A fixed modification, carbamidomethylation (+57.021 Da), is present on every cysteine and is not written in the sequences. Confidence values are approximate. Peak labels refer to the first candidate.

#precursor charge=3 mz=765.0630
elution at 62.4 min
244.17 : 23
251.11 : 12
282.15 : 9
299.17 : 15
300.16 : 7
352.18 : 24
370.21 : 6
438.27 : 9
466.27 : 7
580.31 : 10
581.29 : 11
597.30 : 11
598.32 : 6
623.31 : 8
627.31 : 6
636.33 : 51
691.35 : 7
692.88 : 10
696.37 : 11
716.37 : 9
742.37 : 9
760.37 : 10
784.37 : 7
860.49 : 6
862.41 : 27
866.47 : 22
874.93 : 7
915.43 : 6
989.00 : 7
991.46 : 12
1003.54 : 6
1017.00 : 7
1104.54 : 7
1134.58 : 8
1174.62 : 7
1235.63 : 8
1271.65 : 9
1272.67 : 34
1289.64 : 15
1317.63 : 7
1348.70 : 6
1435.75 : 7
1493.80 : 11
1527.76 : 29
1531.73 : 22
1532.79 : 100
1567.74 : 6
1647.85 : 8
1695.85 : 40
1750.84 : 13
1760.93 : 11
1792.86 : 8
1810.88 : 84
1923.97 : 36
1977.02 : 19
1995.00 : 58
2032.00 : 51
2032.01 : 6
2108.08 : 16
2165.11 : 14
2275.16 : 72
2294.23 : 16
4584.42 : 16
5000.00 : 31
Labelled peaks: y2 244.17 | b3-17 282.15 | b3 299.17 | AID internal 300.16 | b4 370.21 | b5-17 466.27 | b6-18 580.31 | b6-17 581.29 | y5 597.30 | b6 598.32 | y6 696.37 | y8 866.47 | y18-18(2+) 989.00 | y9 1003.54 | b19-17(2+) 1017.00 | y10 1134.58 | y11 1235.63 | y12 1348.70 | y13 1435.75 | y14 1532.79 | y15 1695.85 | y16-18 1792.86 | y16 1810.88 | y17 1923.97 | y18-18 1977.02 | y18 1995.00 | b19-18 2032.00 | y19 2108.08 | y20 2165.11
Call: QGIAIDYPSLTMHGIVTHDPK
Estimated confidence: 99%
Modifications: none
Molecular formula: C102H161N27O31S
Precursor mass error: +4.3 ppm
Precursor neutral mass: 2292.167 Da
Stretches of unproven order: G14-I15, T17-D19, P20-K21

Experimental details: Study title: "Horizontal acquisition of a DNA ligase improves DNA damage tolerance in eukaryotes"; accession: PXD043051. Source species: Adineta vaga. Recorded for this sample: material: whole animal soluble protein extract. The protein sample was treated with trypsin for digestion. Instrument: timsTOF Pro.